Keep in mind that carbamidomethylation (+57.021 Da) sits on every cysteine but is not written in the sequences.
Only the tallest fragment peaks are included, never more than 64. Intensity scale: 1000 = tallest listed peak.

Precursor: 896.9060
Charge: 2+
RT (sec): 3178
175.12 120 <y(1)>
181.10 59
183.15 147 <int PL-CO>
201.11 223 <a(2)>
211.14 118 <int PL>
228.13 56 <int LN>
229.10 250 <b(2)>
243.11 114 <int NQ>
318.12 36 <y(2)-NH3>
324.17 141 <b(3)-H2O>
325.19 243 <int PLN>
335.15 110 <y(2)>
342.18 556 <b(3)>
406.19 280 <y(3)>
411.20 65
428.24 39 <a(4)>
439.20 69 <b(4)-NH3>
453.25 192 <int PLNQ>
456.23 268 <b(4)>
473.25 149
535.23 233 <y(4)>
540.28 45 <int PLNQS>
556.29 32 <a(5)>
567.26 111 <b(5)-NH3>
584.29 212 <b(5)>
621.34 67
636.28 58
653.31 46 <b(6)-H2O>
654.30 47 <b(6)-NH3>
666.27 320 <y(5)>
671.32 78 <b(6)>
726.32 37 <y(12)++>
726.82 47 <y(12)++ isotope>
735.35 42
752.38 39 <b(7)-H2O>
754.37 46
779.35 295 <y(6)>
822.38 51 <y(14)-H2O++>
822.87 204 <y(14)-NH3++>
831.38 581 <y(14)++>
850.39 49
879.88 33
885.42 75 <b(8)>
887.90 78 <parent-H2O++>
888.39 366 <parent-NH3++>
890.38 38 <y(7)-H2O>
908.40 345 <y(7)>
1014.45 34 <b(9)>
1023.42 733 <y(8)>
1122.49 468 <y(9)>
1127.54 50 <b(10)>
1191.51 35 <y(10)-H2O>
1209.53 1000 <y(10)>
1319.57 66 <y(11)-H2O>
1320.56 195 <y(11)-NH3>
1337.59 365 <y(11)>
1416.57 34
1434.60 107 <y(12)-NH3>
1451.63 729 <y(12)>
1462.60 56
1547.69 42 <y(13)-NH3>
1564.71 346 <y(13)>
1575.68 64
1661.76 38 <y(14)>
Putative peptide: MPLNQSVDELMEACR (confidence 0.99)
Modifications: only the fixed ones
Bond coverage: 14 of 14
Source protein: Branched-chain-amino-acid aminotransferase (ilvE, A0A6L9JM50)
Organism: Photorhabdus laumondii
Observed mass: 1791.797 Da

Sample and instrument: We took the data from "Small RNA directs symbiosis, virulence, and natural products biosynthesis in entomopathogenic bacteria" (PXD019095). The sample originates from Photorhabdus laumondii. Cell pellets lysed in deoxycholate buffer, reduced with TCEP, alkylated with chloroacetamide, trypsin digested, desalted on C18 spin columns; nanoLC C18 30 min gradient on Q Exactive Plus, label-free quantification. Proteins were subjected to digestion with trypsin.